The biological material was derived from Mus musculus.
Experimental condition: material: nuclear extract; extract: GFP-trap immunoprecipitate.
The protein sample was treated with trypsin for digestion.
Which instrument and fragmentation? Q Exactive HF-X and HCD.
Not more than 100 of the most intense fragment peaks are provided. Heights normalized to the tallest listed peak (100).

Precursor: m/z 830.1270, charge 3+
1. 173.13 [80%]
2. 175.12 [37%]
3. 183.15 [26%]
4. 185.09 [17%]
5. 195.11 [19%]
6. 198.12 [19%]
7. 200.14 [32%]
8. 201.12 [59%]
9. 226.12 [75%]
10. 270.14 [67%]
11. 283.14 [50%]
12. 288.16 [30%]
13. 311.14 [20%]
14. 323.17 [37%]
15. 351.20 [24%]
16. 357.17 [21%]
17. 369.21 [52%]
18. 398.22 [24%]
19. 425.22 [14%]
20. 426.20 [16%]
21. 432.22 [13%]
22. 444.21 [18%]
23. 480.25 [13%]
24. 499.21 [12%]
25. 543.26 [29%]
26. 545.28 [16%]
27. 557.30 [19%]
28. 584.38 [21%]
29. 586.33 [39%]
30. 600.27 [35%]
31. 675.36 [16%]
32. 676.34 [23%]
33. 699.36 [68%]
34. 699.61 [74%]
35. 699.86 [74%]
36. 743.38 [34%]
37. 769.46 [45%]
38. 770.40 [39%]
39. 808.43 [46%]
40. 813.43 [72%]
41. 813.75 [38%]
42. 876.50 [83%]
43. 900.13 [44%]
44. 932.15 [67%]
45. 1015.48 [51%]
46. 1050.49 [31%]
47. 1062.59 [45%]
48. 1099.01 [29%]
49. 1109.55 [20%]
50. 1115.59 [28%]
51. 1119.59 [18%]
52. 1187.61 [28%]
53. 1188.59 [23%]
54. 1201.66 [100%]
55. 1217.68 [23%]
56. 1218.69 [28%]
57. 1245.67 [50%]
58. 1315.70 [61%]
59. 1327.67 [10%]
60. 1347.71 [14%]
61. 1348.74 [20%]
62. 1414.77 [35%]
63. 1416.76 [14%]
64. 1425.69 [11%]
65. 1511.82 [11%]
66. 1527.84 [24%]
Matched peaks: 173.13 [a2], 175.12 [y1], 200.14 [y3-NH3(2+)], 201.12 [b2], 270.14 [b3-H2O], 288.16 [b3], 369.21 [b4-H2O], 426.20 [int VNPD], 743.38 [b8-H2O], 876.50 [y7], 1201.66 [y10], 1315.70 [y11], 1414.77 [y12], 1527.84 [y13]
Peptide: SLSVLSSSTVIVNPDIPEAYKLR
Assignment confidence: probable
Mass error: +0.3 ppm
Explained intensity: 30%
Bond coverage: 8 of 22
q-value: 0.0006
Order not shown by the fragments: S1-L2, V4-V10, P14-I16, P17-L22